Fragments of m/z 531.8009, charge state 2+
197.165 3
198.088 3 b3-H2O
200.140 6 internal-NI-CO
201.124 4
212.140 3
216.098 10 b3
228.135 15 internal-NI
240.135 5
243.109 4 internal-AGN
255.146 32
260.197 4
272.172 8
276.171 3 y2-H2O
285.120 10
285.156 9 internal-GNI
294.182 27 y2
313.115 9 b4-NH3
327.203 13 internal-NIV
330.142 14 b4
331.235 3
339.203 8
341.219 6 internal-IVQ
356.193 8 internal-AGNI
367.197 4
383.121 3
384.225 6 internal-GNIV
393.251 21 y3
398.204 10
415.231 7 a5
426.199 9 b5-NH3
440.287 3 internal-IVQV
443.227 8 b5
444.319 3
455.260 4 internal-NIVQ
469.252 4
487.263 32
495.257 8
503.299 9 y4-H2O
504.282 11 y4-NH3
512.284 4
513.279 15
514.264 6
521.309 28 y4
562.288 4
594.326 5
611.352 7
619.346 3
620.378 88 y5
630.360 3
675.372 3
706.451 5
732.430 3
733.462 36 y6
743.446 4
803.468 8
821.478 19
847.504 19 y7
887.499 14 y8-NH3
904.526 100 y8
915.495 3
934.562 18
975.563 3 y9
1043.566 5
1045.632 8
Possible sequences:
* SAGNIVQVFK (0.99)
Monoisotopic mass: 1061.5869 Da | Mass error: +0.3 ppm | Bond coverage: 8 of 9 | Source protein: DNA-directed RNA polymerase II subunit RPB2 (RPB2, P08518) | Residues: 218-227 | Observed mass: 1061.587 Da

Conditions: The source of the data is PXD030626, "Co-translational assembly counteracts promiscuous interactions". The biological material was derived from Saccharomyces cerevisiae. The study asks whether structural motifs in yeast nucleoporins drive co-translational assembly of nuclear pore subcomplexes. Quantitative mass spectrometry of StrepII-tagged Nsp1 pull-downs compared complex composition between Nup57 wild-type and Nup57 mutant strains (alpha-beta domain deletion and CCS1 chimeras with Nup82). Proteins were cut into peptides with trypsin. Acquired on Orbitrap Fusion Lumos. Where isotope peaks gave a fragment's charge, it was converted to its singly charged m/z.